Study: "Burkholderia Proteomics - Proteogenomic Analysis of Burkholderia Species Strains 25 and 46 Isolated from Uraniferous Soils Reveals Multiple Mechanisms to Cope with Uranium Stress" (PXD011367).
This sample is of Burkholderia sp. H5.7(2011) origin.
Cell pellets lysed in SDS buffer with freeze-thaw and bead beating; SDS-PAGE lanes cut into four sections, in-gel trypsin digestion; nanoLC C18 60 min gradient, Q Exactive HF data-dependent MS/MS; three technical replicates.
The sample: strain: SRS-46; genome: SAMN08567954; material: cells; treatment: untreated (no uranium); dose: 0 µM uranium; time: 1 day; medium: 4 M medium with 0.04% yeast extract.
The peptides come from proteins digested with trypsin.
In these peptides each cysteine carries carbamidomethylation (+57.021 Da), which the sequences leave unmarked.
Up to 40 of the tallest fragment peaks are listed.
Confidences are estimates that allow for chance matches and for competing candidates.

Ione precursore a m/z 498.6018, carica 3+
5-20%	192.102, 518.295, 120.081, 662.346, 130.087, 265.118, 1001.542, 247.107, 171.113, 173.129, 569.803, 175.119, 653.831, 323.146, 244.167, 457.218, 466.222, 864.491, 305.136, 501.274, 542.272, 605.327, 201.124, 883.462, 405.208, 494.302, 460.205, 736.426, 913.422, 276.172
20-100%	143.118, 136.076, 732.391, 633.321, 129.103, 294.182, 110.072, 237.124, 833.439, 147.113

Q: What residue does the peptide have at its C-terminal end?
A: The residue is lysine (K).

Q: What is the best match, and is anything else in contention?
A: GINAHHQLETVFK
Reliability: 99%

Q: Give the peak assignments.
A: 143.118: a2 | 129.103: y1-H2O | 294.182: y2 | 110.072: H immonium | 147.113: y1 | 120.081: F immonium | 662.346: y11++ | 130.087: y1-NH3 | 1001.542: y8 | 171.113: b2 | 173.129: internal TV-CO | 569.803: y9++ | 653.831: y11-NH3++ | 323.146: internal NAH | 864.491: y7 | 501.274: y8++ | 542.272: b10-H2O++ | 605.327: y10++ | 201.124: internal TV | 494.302: y4 | 460.205: internal NAHH | 736.426: y6 | 276.172: y2-H2O
Probably co-isolated: YTVDLTER (2+, m/z 498.75): 175.119: y1 | 265.118: b2 | 405.208: y3 | 518.295: y4 | 633.321: y5 | 732.391: y6 | 833.439: y7